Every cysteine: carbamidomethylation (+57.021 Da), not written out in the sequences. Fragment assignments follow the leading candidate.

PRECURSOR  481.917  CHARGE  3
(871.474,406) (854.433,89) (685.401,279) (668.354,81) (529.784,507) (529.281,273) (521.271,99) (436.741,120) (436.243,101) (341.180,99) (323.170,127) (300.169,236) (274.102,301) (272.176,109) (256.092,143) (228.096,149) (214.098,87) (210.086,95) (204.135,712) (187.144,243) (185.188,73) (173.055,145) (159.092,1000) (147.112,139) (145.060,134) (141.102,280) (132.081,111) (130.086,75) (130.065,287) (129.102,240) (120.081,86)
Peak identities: {"imm. W": 159.092, "y2": 204.135, "y7": 871.474, "b3": 274.102, "y6": 685.401, "y8++": 529.281, "y1-H2O": 129.102, "internal LW": 300.169, "b2": 173.055, "b3-H2O": 256.092, "y1": 147.112, "a2": 145.060, "internal LW-CO": 272.176, "y7++": 436.243, "y1-NH3": 130.086}
Best candidate: DGTLWWLRPDGK, very strong, 99%
Matched intensity: 63%; Backbone bonds with an ion: 7 of 11; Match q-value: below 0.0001

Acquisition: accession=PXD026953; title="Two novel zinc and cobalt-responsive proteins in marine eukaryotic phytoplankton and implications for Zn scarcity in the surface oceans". Experimental condition: organism: Thalassiosira pseudonana; strain: CCMP1335; material: whole cells; treatment: zinc added (no cobalt); time: log phase; medium: EDTA-buffered trace metal seawater medium. Cleavage enzyme: trypsin. Mass spectrometer used: Q Exactive.